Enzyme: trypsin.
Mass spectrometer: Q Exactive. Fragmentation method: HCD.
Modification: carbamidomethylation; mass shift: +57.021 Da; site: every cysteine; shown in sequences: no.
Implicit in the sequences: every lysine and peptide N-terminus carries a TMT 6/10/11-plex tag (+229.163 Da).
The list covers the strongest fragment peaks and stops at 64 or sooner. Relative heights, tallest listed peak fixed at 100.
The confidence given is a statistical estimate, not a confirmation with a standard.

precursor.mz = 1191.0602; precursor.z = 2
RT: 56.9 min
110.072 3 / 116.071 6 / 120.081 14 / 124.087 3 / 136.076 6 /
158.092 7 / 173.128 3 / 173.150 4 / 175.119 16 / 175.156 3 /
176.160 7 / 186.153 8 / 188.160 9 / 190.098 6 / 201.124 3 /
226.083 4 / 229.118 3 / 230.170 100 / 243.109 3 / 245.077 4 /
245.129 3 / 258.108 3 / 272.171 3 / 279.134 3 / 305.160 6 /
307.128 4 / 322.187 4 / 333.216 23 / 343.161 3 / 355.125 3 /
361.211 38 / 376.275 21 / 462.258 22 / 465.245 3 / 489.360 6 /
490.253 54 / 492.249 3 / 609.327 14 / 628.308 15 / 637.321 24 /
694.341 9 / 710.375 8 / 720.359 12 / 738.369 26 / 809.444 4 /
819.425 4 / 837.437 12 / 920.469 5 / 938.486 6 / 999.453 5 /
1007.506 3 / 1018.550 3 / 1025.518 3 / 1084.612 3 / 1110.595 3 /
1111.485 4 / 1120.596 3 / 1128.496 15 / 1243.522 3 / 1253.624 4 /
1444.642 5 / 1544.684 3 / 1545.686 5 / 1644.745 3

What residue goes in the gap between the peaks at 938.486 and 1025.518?
Observed 87.032, residue mass 87.032, matched to serine (S).

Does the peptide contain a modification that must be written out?
Yes, this peptide carries methylation on E15.

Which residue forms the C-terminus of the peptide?
R, that is, arginine.

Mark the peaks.
y1 = 175.119, y2 = 322.187, y3 = 465.245, y4 = 628.308, y7 = 999.453, y8 = 1128.496, y9 = 1243.522, y12 = 1544.684, b1 = 361.211, b2 = 490.253, b3 = 637.321, b4 = 738.369, b5 = 837.437, b6 = 938.486, b7 = 1025.518, b9 = 1253.624, y1-NH3 = 158.092, y2-NH3 = 305.160, b4-H2O = 720.359, b5-H2O = 819.425, b6-H2O = 920.469, b7-H2O = 1007.506, b8-H2O = 1120.596, a1 = 333.216, a2 = 462.258, a3 = 609.327, a4 = 710.375, a5 = 809.444, int TV-CO = 173.128, int TV = 201.124, int LD = 229.118, int NQ = 243.109, int DE = 245.077, int QE = 258.108, int YE(+14.02)-CO = 279.134, int YE(+14.02) = 307.128, immonium F = 120.081, immonium Y = 136.076, cleaved tag = 230.170, y12 13C = 1545.686

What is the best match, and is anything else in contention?
1) MEFTVTSLDENQEYE(+14.02)FR | 0.90

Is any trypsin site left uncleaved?
No missed cleavages.

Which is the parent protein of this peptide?
Titin (Ttn, A2ASS6), residues 20349 to 20365.